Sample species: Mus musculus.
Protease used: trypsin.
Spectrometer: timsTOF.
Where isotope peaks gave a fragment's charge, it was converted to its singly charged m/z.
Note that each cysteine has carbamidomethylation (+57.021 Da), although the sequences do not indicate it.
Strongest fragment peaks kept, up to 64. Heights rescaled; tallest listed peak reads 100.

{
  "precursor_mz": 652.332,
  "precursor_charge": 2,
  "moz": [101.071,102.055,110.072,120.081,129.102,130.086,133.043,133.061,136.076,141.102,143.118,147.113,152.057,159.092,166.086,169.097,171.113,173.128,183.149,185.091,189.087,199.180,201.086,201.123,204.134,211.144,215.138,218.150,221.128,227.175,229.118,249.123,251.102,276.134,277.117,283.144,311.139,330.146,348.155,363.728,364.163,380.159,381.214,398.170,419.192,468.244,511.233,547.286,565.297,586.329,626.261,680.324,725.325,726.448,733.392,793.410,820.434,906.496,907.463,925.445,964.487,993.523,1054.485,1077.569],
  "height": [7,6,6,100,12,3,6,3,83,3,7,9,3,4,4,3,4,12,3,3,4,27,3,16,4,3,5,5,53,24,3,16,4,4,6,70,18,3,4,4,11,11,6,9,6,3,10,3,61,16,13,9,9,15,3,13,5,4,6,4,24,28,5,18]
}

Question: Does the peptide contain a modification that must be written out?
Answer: Negative.

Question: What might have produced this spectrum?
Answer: {"FYSLLDPSYAK": "99%"}

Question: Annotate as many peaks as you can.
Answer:
ion	m/z
y1 +K	147.113
y2 +A	218.150
y3 +Y	381.214
y4 +S	468.244
y5 +P	565.297
y6 +D	680.324
y7 +L	793.410
y8 +L	906.496
y9 +S	993.523
b2 +FY	311.139
b3 +S	398.170
y1-H2O	129.102
y1-NH3	130.086
y2-NH3	201.123
y5-H2O	547.286
b3-H2O	380.159
a2	283.144
internal-PS	185.091
internal-LL-CO	199.180
internal-LL	227.175
internal-LD	229.118
internal-YS	251.102
internal-PSY-H2O	330.146
internal-PSY	348.155
internal-PSYA	419.192
imm(F)	120.081
imm(Y)	136.076

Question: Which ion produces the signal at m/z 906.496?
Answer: Ion y8 is the peak at m/z 906.496: the last 8 residues (LLDPSYAK), charge 1+.

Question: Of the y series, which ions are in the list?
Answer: y1, y2, y3, y4, y5, y6, y7, y8 and y9.